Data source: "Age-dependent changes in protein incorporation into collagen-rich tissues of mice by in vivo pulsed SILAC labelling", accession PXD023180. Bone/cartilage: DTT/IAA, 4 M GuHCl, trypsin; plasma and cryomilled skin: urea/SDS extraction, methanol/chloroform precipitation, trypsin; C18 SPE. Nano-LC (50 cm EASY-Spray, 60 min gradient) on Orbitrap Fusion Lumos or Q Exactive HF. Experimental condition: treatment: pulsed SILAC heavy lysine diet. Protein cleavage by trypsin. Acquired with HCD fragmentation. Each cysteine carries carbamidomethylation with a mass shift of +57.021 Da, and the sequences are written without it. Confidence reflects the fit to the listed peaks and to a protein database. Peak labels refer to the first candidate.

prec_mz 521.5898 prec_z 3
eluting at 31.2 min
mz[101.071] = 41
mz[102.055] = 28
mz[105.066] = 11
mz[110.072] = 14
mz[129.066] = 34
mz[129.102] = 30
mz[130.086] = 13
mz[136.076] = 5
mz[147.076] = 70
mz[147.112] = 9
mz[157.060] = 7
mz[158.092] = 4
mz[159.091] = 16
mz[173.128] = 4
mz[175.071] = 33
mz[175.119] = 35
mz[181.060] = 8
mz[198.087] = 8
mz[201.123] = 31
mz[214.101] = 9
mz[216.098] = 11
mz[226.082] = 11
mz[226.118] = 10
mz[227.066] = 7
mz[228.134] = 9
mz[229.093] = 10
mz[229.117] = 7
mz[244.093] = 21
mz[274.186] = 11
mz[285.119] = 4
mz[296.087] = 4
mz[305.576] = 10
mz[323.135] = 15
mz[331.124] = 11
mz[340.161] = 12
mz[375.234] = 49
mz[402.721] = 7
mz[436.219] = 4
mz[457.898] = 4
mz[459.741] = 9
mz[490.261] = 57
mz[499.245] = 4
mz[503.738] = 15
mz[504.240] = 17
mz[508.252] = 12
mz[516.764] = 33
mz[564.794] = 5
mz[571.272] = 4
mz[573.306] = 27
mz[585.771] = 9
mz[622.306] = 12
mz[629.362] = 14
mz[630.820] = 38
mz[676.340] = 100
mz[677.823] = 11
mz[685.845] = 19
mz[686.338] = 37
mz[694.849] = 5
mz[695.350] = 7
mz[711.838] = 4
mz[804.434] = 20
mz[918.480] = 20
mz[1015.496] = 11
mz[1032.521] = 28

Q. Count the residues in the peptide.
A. 13 residues long.

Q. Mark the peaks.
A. 175.119 (y_1 +R), 274.186 (y_2 +V), 375.234 (y_3 +T), 490.261 (y_4 +D), 676.340 (y_5 +W), 804.434 (y_6 +K), 402.721 (y_6++), 918.480 (y_7 +N), 459.741 (y_7++), 1032.521 (y_8 +N), 516.764 (y_8++), 573.306 (y_9++ +I), 630.820 (y_10++ +D), 694.849 (y_11++ +Q), 175.071 (b_2 +SS), 158.092 (y_1-NH3), 1015.496 (y_8-NH3), 508.252 (y_8-NH3++), 564.794 (y_9-NH3++), 622.306 (y_10-NH3++), 685.845 (y_11-H2O++), 686.338 (y_11-NH3++), 157.060 (b_2-H2O), 285.119 (b_3-H2O), 147.076 (a_2), 173.128 (int TV-CO), 198.087 (int SQ-H2O), 201.123 (int TV), 216.098 (int SQ), 228.134 (int IN), 229.093 (int NN), 229.117 (int DI), 244.093 (int QD), 331.124 (int SQD), 101.071 (imm Q), 159.091 (imm W), 695.350 (y_11++ M+1)

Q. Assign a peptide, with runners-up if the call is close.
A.
#1 SSQDINNKWDTVR (99%)